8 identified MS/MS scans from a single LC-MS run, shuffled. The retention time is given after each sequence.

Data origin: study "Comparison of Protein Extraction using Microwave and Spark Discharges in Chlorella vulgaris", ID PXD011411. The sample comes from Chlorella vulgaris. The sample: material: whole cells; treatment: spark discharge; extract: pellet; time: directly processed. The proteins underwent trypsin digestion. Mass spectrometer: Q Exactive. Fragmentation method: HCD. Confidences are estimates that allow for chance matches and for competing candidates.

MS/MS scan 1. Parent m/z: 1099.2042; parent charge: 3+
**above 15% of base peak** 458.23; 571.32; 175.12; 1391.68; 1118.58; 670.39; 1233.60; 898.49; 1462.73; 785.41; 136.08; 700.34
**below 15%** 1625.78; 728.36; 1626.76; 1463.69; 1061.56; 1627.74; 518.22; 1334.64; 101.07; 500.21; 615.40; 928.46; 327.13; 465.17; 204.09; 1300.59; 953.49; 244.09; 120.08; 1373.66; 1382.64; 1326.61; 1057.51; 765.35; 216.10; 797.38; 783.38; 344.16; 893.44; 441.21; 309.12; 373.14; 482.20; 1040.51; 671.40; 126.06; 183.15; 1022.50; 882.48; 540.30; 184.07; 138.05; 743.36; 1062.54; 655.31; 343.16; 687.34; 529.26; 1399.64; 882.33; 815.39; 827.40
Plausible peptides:
* QSQSSPLSLEDQVASIYAGTN[+0.9840]GYLDVLPADR - high, 98%
Annotation:
101.07	a1
136.08	immonium Y
175.12	y1
216.10	b2
244.09	DQ internal
327.13	b3-NH3
343.16	DQV internal
344.16	b3
373.14	EDQ internal
441.21	y4-NH3
458.23	y4
500.21	b5-H2O
518.22	b5
540.30	PLSLE internal
571.32	y5
670.39	y6
687.34	y13-H2O++
728.36	b7
785.41	y7
797.38	b8-H2O
815.39	b8
898.49	y8
928.46	b9
1057.51	b10
1061.56	y9
1062.54	y20++
1118.58	y10
1233.60	y11
1300.59	b12
1334.64	y12
1373.66	y13-H2O
1382.64	b13-NH3
1391.68	y13
1462.73	y14
1625.78	y15
Eluted at 159.2 min

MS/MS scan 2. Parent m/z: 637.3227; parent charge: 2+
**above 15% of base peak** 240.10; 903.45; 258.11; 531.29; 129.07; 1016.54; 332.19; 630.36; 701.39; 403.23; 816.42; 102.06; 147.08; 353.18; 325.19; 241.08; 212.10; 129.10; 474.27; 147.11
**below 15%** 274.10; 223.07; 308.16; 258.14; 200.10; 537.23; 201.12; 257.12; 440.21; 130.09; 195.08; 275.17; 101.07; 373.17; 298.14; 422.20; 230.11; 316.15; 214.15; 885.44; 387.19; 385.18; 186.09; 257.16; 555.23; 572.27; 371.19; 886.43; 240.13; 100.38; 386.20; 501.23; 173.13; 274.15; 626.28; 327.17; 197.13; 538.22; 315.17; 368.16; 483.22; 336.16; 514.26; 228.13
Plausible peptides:
* EQISDAVGAAGQK - high, 99%
Annotation:
101.07	immonium Q
102.06	a1
129.07	GA internal
129.10	y1-H2O
130.09	y1-NH3
147.11	y1
173.13	IS-CO internal
186.09	GQ internal
200.10	GAA internal
201.12	IS internal
228.13	AVG internal
230.11	a2
240.10	b2-H2O
241.08	b2-NH3
257.12	AGQ internal
257.16	y2-H2O
258.11	b2
258.14	y2-NH3
274.10	SDA internal
275.17	y2
298.14	ISD-H2O internal
315.17	y3-NH3
316.15	ISD internal
332.19	y3
353.18	b3-H2O
371.19	b3
373.17	SDAV internal
386.20	y4-NH3
387.19	ISDA internal
403.23	y4
440.21	b4-H2O
474.27	y5
514.26	y6-NH3
531.29	y6
626.28	b6-H2O
630.36	y7
701.39	y8
816.42	y9
885.44	y10-H2O
886.43	y10-NH3
903.45	y10
1016.54	y11
Eluted at 45.0 min

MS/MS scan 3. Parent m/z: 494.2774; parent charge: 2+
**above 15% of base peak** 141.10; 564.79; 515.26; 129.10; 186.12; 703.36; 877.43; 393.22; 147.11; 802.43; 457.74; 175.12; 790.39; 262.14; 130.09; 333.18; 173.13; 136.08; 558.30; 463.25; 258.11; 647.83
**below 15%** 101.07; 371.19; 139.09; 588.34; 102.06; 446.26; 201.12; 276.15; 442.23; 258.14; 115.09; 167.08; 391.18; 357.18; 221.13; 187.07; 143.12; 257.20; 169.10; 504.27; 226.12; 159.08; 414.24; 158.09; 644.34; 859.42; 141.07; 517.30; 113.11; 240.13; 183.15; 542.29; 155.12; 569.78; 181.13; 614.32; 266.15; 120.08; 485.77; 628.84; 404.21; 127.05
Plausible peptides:
* [+57.0215]-KVDAALADK - fairly high, 85%
* other - very low, 15%
Annotation:
129.10	y1-H2O
130.09	y1-NH3
147.11	y1
186.12	b1
257.20	a2
258.11	DAA internal
262.14	y2
333.18	y3
357.18	VDAA internal
371.19	DAAL internal
446.26	y4
485.77	prec-NH3++
517.30	y5
542.29	b5
588.34	y6
703.36	y7
802.43	y8
Eluted at 23.8 min

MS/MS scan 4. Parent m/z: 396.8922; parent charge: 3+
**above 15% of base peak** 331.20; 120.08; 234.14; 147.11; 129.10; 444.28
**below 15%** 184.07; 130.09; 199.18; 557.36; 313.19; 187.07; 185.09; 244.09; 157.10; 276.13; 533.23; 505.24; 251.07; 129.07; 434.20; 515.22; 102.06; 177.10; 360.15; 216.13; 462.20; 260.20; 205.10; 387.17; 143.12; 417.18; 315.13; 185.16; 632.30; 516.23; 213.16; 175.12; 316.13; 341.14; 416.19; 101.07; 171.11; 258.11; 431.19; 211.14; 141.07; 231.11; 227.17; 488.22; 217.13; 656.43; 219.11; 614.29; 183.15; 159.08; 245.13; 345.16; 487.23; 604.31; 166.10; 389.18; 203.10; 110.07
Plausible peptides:
* AGEGFAVLIPSK - high, 99%
Annotation:
101.07	a2
102.06	immonium E
120.08	immonium F
129.07	b2
129.10	y1-H2O
130.09	y1-NH3
143.12	AV-CO internal
147.11	y1
157.10	y3-H2O++
159.08	GE-CO internal
166.10	y3++
171.11	AV internal
177.10	GF-CO internal
183.15	IP-CO internal
185.09	PS internal
185.16	VL-CO internal
187.07	GE internal
199.18	LI-CO internal
205.10	GF internal
211.14	IP internal
213.16	VL internal
216.13	y2-H2O
219.11	FA internal
227.17	LI internal
234.14	y2
244.09	GEG internal
258.11	b3
276.13	GFA internal
313.19	y3-H2O
315.13	b4
331.20	y3
434.20	a5
444.28	y4
462.20	b5
505.24	a6
515.22	b6-H2O
533.23	b6
557.36	y5
604.31	a7
614.29	b7-H2O
632.30	b7
656.43	y6
Eluted at 92.4 min

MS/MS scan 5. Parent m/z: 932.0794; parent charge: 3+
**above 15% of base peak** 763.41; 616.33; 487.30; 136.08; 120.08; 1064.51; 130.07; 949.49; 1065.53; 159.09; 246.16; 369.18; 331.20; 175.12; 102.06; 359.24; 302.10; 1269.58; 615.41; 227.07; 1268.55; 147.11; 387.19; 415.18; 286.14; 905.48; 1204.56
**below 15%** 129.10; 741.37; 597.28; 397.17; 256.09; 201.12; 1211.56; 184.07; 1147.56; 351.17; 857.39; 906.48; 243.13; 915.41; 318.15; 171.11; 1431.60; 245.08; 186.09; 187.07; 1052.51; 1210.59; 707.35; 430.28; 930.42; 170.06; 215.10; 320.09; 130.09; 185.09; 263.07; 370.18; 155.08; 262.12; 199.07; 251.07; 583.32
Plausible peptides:
* EDGLLSFNAETGEYGM[+15.9949]DWFEGAIAR - high, 99%
Annotation:
102.06	a1
120.08	immonium F
136.08	immonium Y
159.09	immonium W
171.11	GL internal
175.12	y1
186.09	NA internal
187.07	GE internal
201.12	LS internal
227.07	b2-H2O
245.08	b2
246.16	y2
263.07	M[+15.9949]D internal
286.14	DGL internal
302.10	b3
320.09	GM[+15.9949]D internal
359.24	y3
387.19	a4
397.17	b4-H2O
415.18	b4
430.28	y4
487.30	y5
597.28	b6-H2O
616.33	y6
763.41	y7
930.42	b9-NH3
949.49	y8
1064.51	y9
1147.56	y10-CH4SO
1211.56	y10
Eluted at 159.1 min

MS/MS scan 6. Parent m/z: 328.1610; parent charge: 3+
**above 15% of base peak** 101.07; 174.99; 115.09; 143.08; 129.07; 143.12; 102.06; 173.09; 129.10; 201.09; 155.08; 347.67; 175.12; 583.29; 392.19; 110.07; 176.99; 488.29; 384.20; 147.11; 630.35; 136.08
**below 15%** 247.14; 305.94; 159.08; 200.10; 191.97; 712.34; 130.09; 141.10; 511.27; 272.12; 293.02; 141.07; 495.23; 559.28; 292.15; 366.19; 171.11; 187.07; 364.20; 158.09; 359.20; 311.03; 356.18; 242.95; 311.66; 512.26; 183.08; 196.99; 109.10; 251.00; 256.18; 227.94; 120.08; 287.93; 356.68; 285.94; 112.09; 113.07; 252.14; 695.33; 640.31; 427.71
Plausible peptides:
* QAAAEEAHR - fairly high, 90%
* QAAEAEAHR - very low, 5%
Annotation under the best match:
101.07	a1
102.06	immonium E
110.07	immonium H
112.09	immonium R-NH3
158.09	y1-NH3
175.12	y1
183.08	b2-NH3
200.10	b2
272.12	AAE internal
347.67	y6-H2O++
356.68	y6++
366.19	y3-NH3
392.19	y7++
427.71	y8++
495.23	y4-NH3
512.26	y4
712.34	y6
Eluted at 7.3 min

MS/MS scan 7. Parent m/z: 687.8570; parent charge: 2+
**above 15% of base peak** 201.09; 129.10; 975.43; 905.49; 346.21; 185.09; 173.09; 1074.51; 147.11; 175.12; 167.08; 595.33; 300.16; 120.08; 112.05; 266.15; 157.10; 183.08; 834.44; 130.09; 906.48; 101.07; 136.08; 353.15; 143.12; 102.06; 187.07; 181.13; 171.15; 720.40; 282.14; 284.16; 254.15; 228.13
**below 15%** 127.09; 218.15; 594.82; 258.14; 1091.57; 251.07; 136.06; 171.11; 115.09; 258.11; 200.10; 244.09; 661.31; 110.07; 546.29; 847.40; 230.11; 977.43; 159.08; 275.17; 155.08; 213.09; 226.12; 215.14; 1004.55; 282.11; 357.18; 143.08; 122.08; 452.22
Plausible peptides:
* ADPSVANGFAVAQK - high, 99%
Annotation:
101.07	immonium Q
120.08	immonium F
129.10	y1-H2O
130.09	y1-NH3
147.11	y1
159.08	a2
187.07	b2
258.14	y2-NH3
266.15	PSV-H2O internal
275.17	y2
284.16	PSV internal
346.21	y3
353.15	b4-H2O
452.22	b5-H2O
546.29	y11++
594.82	y12++
720.40	y7
834.44	y8
905.49	y9
1004.55	y10
1091.57	y11
Eluted at 60.0 min

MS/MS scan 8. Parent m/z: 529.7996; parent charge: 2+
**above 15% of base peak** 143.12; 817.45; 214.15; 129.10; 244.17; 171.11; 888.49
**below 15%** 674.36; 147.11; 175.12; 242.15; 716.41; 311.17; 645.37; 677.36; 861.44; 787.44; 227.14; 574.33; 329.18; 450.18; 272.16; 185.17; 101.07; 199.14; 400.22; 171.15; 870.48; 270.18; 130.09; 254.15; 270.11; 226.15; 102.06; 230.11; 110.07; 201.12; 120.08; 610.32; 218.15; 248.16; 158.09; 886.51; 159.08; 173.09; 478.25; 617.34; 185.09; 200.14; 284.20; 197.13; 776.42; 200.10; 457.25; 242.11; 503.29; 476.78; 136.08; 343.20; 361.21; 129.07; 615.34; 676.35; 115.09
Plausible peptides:
* [+57.0215]-IATAAAQLSR - fairly high, 85%
* other - very low, 15%
Annotation:
101.07	immonium Q
143.12	a1
158.09	y1-NH3
171.11	b1
173.09	AT internal
175.12	y1
200.10	AQ internal
201.12	LS internal
214.15	a2
242.15	b2
311.17	QLS-H2O internal
329.18	QLS internal
343.20	b3
400.22	AQLS internal
503.29	y4
574.33	y5
645.37	y6
716.41	y7
817.45	y8
870.48	y9-H2O
888.49	y9
Eluted at 42.7 min